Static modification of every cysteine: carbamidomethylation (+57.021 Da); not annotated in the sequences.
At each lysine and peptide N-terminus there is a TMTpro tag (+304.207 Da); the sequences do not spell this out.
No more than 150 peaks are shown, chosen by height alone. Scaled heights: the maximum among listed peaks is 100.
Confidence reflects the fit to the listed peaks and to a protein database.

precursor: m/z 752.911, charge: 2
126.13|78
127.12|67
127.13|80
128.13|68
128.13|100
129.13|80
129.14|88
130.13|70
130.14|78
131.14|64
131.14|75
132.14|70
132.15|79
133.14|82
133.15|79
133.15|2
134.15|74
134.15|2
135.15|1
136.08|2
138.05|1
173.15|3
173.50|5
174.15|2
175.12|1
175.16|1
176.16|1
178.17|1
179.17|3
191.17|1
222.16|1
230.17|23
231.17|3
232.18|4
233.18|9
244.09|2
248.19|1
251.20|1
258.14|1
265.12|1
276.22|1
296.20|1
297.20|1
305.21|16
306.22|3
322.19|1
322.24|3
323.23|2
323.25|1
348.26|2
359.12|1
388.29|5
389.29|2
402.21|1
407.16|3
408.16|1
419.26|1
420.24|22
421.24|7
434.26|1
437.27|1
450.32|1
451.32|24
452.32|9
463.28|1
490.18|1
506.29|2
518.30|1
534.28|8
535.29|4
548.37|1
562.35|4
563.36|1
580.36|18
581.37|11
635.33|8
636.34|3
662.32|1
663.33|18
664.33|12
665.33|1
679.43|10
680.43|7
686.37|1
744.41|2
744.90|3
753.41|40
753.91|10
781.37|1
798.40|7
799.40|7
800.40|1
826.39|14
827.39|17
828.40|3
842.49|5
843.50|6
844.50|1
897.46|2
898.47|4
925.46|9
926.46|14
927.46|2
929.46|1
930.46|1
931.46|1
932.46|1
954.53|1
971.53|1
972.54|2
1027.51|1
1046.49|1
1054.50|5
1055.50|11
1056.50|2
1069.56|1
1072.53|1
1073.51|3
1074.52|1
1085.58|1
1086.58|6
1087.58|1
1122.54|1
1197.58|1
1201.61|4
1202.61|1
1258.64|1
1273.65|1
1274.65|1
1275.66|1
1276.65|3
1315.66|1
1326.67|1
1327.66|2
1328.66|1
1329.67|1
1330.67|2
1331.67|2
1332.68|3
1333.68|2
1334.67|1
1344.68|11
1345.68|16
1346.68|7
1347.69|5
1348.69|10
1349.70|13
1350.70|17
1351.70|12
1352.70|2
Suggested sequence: DNEYVEK, probability 99%
PTMs: only the fixed ones
Molecular formula: C54[13C]14H107N11[15N]4O22
Explained intensity: 80%
Cleavages seen: 6 of 6
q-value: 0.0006
Order not fixed by the main ion series: none
Explained peaks:
126.13 reporter ion
127.12 reporter ion
127.13 reporter ion
128.13 reporter ion
128.13 reporter ion
129.13 reporter ion
129.14 reporter ion
130.13 reporter ion
130.14 reporter ion
131.14 reporter ion
131.14 reporter ion
132.14 reporter ion
132.15 reporter ion
133.14 reporter ion
133.15 reporter ion
133.15 reporter ion
134.15 reporter ion
134.15 reporter ion
135.15 reporter ion
136.08 immonium Y
305.21 intact tag
306.22 intact tag M+1
407.16 NEY internal
408.16 NEY internal M+1
420.24 b1
421.24 b1 M+1
451.32 y1
452.32 y1 M+1
506.29 a2
534.28 b2
535.29 b2 M+1
562.35 y2-H2O
563.36 y2-H2O M+1
580.36 y2
581.37 y2 M+1
635.33 a3
636.34 a3 M+1
663.33 b3
664.33 b3 M+1
665.33 b3 M+2
679.43 y3
680.43 y3 M+1
798.40 a4
826.39 b4
842.49 y4
897.46 a5
925.46 b5
971.53 y5
1054.50 b6
1085.58 y6

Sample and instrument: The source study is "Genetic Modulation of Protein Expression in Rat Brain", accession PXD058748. Sample organism: Rattus norvegicus. Sample conditions: material: whole brain. The peptides result from digestion with trypsin. The peptide ions were fragmented by HCD; the mass spectrometer was Orbitrap Fusion.